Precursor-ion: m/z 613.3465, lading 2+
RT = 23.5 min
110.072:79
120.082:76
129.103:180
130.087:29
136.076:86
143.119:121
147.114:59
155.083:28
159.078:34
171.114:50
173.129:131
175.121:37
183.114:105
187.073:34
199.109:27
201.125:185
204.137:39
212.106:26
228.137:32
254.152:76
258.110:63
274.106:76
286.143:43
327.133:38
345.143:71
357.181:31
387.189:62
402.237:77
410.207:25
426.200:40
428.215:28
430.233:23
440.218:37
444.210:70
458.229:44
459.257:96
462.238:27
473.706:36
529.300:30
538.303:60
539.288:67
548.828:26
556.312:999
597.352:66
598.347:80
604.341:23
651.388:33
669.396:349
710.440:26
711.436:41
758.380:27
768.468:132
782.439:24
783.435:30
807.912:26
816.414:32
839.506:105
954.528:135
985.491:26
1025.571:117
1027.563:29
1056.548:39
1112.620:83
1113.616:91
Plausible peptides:
#1 LSADAVLPGPTGK (firm)
Calculated monoisotopic mass: 1224.6714 Da | Precursor error: +5.7 ppm | Intensity explained: 78% | Cleavages seen: 11 of 12
What each peak is: 147.114 y1 | 204.137 y2 | 402.237 y4 | 459.257 y5 | 556.312 y6 | 669.396 y7 | 768.468 y8 | 839.506 y9 | 954.528 y10 | 1025.571 y11 | 1112.620 y12 | 201.125 b2 | 387.189 b4 | 458.229 b5 | 129.103 y1-H2O | 130.087 y1-NH3 | 538.303 y6-H2O | 651.388 y7-H2O | 183.114 b2-H2O | 254.152 b3-H2O | 440.218 b5-H2O | 539.288 b6-H2O | 173.129 a2 | 430.233 a5 | 604.341 parent-H2O 2+ | 143.119 internal AV-CO | 155.083 internal PG | 159.078 internal SA | 171.114 internal AV | 187.073 internal AD | 199.109 internal PT | 258.110 internal ADA | 274.106 internal SAD | 286.143 internal DAV | 345.143 internal SADA | 357.181 internal ADAV | 410.207 internal PGPTG | 1113.616 y12 13C

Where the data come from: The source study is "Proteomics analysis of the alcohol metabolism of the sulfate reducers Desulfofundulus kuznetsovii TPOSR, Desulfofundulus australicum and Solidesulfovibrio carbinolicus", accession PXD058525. Recorded for this sample: material: cells; genotype: wild type; treatment: electron donor: methanol; dose: 20 mM; medium: sulfate basal medium with cobalt and vitamin B12; time: mid-exponential phase. The digest was prepared with trypsin. Data were collected with HCD fragmentation on Orbitrap Exploris 480.